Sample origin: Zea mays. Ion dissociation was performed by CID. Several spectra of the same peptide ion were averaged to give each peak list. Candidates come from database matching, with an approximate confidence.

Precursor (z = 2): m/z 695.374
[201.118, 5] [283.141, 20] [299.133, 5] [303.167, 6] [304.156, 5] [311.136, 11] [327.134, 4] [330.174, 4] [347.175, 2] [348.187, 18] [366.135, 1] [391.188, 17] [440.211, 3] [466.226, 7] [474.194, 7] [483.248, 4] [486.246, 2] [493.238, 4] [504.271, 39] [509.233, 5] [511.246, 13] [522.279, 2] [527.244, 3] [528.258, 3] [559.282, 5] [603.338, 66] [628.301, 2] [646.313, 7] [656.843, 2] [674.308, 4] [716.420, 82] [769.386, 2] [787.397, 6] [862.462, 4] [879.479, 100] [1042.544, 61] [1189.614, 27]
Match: SLFYYLVLSER (confidence 0.99)
Modified residues: none; Formula: C67H100N14O18; Bonds covered: 8 of 10
Peak assignments:
201.12  b2
283.14  int(FY-CO)
299.13  int(YY-CO)
304.16  y2
311.14  int(FY)
327.13  int(YY)
330.17  b3-H2O
348.19  b3
391.19  y3
440.21  int(YYL)
474.19  int(FYY)
483.25  a4
493.24  b4-H2O
504.27  y4
511.25  b4
603.34  y5
646.31  a5
674.31  b5
716.42  y6
769.39  b6-H2O
787.40  b6
862.46  y7-NH3
879.48  y7
1042.54  y8
1189.61  y9